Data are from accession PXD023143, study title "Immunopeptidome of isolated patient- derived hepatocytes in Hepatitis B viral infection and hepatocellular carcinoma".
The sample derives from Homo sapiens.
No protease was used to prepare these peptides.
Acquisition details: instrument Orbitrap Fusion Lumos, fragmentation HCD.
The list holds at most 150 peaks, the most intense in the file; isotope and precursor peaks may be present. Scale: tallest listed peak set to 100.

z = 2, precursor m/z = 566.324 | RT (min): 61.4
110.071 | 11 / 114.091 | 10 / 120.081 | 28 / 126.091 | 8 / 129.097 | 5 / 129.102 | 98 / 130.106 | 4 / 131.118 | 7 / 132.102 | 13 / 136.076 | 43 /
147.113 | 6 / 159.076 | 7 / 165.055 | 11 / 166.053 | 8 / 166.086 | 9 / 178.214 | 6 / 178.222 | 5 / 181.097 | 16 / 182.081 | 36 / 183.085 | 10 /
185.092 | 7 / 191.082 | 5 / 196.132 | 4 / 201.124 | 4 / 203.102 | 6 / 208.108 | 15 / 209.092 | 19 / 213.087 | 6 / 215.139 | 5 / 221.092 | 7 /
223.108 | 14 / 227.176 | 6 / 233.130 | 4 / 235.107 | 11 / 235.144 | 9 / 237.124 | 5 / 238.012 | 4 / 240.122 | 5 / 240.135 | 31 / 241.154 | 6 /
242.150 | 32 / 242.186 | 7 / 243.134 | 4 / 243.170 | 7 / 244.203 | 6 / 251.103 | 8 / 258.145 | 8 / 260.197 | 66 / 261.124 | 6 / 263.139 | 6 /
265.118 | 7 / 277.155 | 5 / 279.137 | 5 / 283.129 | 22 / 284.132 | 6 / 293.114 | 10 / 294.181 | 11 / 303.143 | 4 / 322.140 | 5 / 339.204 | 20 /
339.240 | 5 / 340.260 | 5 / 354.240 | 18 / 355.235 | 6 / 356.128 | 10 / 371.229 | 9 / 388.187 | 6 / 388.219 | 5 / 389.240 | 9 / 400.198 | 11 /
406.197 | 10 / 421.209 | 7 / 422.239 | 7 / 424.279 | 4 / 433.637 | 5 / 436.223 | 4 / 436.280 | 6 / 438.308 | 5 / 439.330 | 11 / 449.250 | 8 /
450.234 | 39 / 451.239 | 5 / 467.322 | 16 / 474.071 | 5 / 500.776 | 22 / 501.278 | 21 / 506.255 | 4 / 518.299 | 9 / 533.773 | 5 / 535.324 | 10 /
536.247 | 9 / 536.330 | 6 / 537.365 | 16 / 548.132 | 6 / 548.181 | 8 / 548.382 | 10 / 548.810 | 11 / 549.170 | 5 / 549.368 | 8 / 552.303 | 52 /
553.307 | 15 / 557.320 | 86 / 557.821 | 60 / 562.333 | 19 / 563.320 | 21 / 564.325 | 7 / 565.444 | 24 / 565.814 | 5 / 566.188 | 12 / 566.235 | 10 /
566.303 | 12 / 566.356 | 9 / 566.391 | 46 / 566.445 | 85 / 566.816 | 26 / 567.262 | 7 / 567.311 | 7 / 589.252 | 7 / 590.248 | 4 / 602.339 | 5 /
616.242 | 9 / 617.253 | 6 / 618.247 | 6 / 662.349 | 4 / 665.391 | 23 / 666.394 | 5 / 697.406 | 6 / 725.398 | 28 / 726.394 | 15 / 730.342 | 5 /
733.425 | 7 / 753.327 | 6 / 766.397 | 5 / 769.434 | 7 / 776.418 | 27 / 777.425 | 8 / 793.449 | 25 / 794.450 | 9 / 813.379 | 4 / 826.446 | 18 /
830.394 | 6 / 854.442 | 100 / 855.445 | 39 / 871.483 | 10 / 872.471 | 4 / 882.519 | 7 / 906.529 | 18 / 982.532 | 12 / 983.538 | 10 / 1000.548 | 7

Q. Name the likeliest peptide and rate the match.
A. QPIQIYEKI 99%

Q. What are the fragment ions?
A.
m/z 132.102: y1
m/z 260.197: y2
m/z 389.240: y3
m/z 552.303: y4
m/z 665.391: y5
m/z 793.449: y6
m/z 906.529: y7
m/z 339.204: b3
m/z 1000.548: b8
m/z 500.776: b8^2
m/z 114.091: y1-H2O
m/z 242.186: y2-H2O
m/z 243.170: y2-NH3
m/z 371.229: y3-H2O
m/z 776.418: y6-NH3
m/z 388.219: y6-H2O^2
m/z 208.108: b2-H2O
m/z 209.092: b2-NH3
m/z 449.250: b4-H2O
m/z 450.234: b4-NH3
m/z 562.333: b5-H2O
m/z 563.320: b5-NH3
m/z 725.398: b6-H2O
m/z 854.442: b7-H2O
m/z 982.532: b8-H2O
m/z 557.320: p-H2O^2
m/z 240.135: EK-H2O internal
m/z 242.150: IQ internal
m/z 258.145: EK internal
m/z 265.118: YE-CO internal
m/z 277.155: IY internal
m/z 293.114: YE internal
m/z 355.235: IQI internal
m/z 388.187: IYE-H2O internal
m/z 406.197: IYE internal
m/z 421.209: YEK internal
m/z 518.299: IQIY internal
m/z 136.076: Imm-Y
m/z 451.239: b4-NH3 iso1
m/z 501.278: b8^2 iso1
m/z 553.307: y4 iso1
m/z 557.821: p-H2O^2 iso1
m/z 564.325: b5-NH3 iso1
m/z 666.394: y5 iso1
m/z 777.425: y6-NH3 iso1
m/z 794.450: y6 iso1
m/z 855.445: b7-H2O iso1
m/z 983.538: b8-H2O iso1